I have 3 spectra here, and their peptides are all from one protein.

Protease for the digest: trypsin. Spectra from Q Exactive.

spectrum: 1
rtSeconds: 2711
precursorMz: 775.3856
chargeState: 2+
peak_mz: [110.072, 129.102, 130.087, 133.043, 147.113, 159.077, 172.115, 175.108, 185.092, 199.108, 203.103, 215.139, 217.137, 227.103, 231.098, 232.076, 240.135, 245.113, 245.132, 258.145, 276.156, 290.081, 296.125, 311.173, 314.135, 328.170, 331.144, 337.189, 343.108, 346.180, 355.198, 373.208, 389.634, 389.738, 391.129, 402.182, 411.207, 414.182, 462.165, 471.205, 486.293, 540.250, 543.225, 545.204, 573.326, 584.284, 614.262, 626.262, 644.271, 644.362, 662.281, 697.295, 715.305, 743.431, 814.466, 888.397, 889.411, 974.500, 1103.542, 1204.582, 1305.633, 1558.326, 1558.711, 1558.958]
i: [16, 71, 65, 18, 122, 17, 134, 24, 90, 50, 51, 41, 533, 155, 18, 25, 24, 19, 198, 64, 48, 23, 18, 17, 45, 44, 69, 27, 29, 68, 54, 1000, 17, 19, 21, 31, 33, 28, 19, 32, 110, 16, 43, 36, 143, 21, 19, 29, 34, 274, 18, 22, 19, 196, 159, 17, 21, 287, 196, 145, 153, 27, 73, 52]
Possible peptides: {"MLTTEC(+57.02)AVASIPEK": "high"}
Interpreted peaks:
129.102 → y1-18
130.087 → y1-17
133.043 → Imm-C(cam)
147.113 → y1
159.077 → int. AS
175.108 → int. TT-28
185.092 → int. TT-18
199.108 → int. PE-28
203.103 → int. TT
215.139 → int. LT
217.137 → a2
227.103 → int. PE
231.098 → int. TE
232.076 → int. C(+57.02)A
245.132 → b2
258.145 → y2-18
276.156 → y2
290.081 → int. EC(+57.02)
328.170 → b3-18
331.144 → int. C(+57.02)AV
346.180 → b3
355.198 → y3-18
373.208 → y3
391.129 → int. TEC(+57.02)
402.182 → int. C(+57.02)AVA
462.165 → int. TEC(+57.02)A
486.293 → y4
573.326 → y5
644.362 → y6
743.431 → y7
814.466 → y8
888.397 → b8-18
974.500 → y9
1103.542 → y10
1204.582 → y11
1305.633 → y12

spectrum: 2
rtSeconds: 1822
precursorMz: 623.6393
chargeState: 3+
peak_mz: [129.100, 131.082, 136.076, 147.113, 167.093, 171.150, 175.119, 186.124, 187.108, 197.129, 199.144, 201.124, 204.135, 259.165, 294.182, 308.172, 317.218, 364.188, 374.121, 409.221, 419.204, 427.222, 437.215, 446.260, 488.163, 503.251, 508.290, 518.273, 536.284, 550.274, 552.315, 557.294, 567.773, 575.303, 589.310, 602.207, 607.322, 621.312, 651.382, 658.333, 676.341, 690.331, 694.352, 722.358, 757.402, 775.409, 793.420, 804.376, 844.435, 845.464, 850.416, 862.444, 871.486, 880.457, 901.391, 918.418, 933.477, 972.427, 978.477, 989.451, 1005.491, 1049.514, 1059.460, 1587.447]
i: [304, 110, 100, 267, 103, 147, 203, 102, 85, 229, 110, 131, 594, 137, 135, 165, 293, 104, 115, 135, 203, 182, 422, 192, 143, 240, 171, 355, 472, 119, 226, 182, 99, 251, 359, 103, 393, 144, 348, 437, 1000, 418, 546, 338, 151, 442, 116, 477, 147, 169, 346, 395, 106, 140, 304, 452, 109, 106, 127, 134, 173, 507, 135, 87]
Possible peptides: {"EVAHVASVSANNDEEIGK": "high"}
Interpreted peaks:
147.113 → y1
186.124 → y2-18
187.108 → y2-17
201.124 → a2
204.135 → y2
308.172 → int. VAH
317.218 → y3
374.121 → int. DEE
409.221 → a4
419.204 → b4-18
437.215 → b4
446.260 → y4
488.163 → int. NDEE
508.290 → a5
518.273 → b5-18
536.284 → b5
557.294 → y5-18
575.303 → y5
589.310 → b6-18
607.322 → b6
676.341 → b7-18
690.331 → y6
694.352 → b7
775.409 → b8-18
793.420 → b8
804.376 → y7
862.444 → b9-18
880.457 → b9
901.391 → y8-17
918.418 → y8
933.477 → b10-18
972.427 → y9-17
989.451 → y9
1059.460 → y10-17

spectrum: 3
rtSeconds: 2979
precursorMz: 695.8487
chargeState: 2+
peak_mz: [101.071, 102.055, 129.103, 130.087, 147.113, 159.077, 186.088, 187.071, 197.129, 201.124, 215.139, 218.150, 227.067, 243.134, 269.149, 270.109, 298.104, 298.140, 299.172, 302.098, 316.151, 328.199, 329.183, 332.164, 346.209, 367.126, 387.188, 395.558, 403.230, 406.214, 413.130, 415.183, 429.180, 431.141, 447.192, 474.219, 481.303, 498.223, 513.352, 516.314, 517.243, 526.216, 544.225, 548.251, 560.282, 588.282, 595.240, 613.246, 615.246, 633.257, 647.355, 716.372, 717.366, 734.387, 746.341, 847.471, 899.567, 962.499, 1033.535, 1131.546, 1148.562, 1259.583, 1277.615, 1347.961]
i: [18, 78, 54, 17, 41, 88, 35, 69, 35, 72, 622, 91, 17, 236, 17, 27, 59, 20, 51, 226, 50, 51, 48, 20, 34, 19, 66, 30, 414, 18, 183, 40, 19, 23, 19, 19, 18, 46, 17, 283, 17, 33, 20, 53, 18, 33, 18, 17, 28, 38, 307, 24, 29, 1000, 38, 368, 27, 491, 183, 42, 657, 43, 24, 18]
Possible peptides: {"LEN(+0.98)ADISMLGQAK": "high"}
Interpreted peaks:
101.071 → Imm-Q
102.055 → Imm-E
129.103 → y1-18
130.087 → y1-17
147.113 → y1
159.077 → int. N(+0.98)A-28
186.088 → int. GQ
187.071 → int. N(+0.98)A
201.124 → y2-17
215.139 → a2
218.150 → y2
243.134 → b2
298.140 → int. DIS-18
299.172 → int. LGQ
302.098 → int. N(+0.98)AD
316.151 → int. DIS
328.199 → y3-18
329.183 → y3-17
332.164 → int. ISM
346.209 → y3
387.188 → int. ADIS
403.230 → y4
415.183 → int. N(+0.98)ADI
431.141 → int. EN(+0.98)AD
447.192 → int. DISM
516.314 → y5
526.216 → b5-18
544.225 → b5
647.355 → y6
716.372 → y7-18
717.366 → y7-17
734.387 → y7
847.471 → y8
962.499 → y9
1033.535 → y10
1131.546 → y11-17
1148.562 → y11
1259.583 → y12-18
1277.615 → y12

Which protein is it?
Chaperonin GroEL (groL, A0A0B7GQ81, Treponema phagedenis).

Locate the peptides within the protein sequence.
EVAHVASVSANNDEEIGK (142-159), LENADISMLGQAK (308-320), MLTTECAVASIPEK (514-527).

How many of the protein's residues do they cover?
Residues covered: 45; residues in the protein: 544; coverage: 8%.